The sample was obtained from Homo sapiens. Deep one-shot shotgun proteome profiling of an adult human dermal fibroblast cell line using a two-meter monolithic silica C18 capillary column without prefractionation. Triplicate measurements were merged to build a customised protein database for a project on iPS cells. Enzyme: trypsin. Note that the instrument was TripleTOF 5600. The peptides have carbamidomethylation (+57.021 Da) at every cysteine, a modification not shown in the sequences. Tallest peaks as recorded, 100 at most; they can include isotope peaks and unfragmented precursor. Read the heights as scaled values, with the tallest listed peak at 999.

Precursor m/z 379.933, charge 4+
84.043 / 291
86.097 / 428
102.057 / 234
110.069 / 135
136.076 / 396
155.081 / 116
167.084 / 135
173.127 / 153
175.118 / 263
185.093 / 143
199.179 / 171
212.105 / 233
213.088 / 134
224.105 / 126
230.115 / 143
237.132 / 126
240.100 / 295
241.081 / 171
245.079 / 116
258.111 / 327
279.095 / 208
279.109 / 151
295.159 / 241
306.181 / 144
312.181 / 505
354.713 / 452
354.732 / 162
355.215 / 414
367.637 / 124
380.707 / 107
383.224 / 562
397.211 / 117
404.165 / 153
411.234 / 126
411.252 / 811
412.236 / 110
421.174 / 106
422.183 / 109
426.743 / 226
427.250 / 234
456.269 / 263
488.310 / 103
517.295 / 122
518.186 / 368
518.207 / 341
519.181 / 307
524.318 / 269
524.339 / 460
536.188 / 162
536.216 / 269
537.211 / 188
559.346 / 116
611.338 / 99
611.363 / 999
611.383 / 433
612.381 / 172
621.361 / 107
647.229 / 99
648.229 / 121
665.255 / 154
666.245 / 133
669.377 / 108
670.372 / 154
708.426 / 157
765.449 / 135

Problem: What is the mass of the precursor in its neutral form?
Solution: 1515.703 Da [(m/z − 1.00728) × 4].

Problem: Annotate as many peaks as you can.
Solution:
  611.363 y5
  411.252 y3
  383.224 y7²⁺
  312.181 y2
  524.339 y4
  354.713 y6²⁺
  86.097 Imm-L/I
  355.215 y6²⁺+i
  136.076 Imm-Y
  518.186 b4-H2O
  258.111 b2
  519.181 b4-NH3
  240.100 b2-H2O
  175.118 y1
  295.159 y2-NH3
  102.057 Imm-E
  426.743 y8²⁺
  241.081 b2-NH3
  708.426 y6
  665.255 b5
  306.181 y5²⁺
  185.093 internal PS
  230.115 a2
  110.069 Imm-H
  765.449 y7
  167.084 internal PS-H2O
  648.229 b5-NH3
  155.081 internal GP
  245.079 internal DE
  421.174 b3
  647.229 b5-H2O

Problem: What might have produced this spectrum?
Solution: {"QEYDESGPSIVHR": "confident"}

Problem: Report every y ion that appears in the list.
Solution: y1, y2, y3, y4, y5, y6, y7 and y8.

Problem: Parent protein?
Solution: Actin, cytoplasmic 2 (ACTG1, P63261), residues 360 to 372; the same sequence is also encoded elsewhere (other genes: 6).

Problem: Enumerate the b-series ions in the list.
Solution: b2, b3 and b5.

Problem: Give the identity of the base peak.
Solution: m/z 611.363 is y5: the last 5 residues (SIVHR), charge 1+.